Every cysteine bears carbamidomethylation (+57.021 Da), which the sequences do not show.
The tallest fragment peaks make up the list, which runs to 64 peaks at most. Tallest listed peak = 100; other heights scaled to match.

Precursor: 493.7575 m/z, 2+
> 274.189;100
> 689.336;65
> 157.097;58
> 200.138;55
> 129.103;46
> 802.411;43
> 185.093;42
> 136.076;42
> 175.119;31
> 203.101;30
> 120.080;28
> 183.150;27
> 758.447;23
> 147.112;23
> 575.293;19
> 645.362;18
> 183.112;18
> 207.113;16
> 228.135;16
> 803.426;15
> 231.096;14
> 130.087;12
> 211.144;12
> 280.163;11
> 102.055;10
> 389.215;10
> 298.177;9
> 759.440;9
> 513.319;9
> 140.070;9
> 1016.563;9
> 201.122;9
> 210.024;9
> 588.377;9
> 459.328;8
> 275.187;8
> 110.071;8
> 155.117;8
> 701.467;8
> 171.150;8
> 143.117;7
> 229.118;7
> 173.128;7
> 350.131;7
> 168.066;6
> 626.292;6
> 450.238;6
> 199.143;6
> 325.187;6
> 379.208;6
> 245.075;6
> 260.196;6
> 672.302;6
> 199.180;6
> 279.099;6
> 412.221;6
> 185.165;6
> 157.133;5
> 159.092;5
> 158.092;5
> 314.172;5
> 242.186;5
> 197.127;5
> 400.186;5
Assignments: a2+ (157.097), y1-NH3+ (158.092), W immonium (159.092), y1+ (175.119), b2+ (185.093), y2+ (274.189), b3-H2O+ (280.163), b3+ (298.177), internal-PLN (325.187), y3+ (389.215), b4+ (412.221), y7++ (450.238), y4+ (575.293), internal-PLNWD (626.292), y5-NH3+ (672.302), y5+ (689.336), y6+ (802.411)
Possible sequences: {"SPLNWDVR": "99%"}
Precursor mass error: +2.3 ppm
Share of listed intensity explained: 41%
Bonds covered: 7 of 7
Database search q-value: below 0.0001
Order not shown by the fragments: none

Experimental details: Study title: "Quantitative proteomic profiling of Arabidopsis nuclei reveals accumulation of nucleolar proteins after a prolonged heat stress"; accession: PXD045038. The sample comes from Arabidopsis thaliana. The study asks how heat stress changes the nuclear proteome of Arabidopsis seedlings. Nuclei were isolated from 15-day-old Col-0 seedlings at 22 °C, after 37 °C for 4 h or 24 h, and after 24 h recovery at 22 °C, with three biological replicates each, and analysed by label-free quantification. Experimental condition: strain: Col-0; material: seedling nuclei; time: 15-day-old seedlings; medium: MS medium with 1% sucrose; extract: nuclear protein extract. Digestion was done with trypsin. The instrument used was Q Exactive Plus.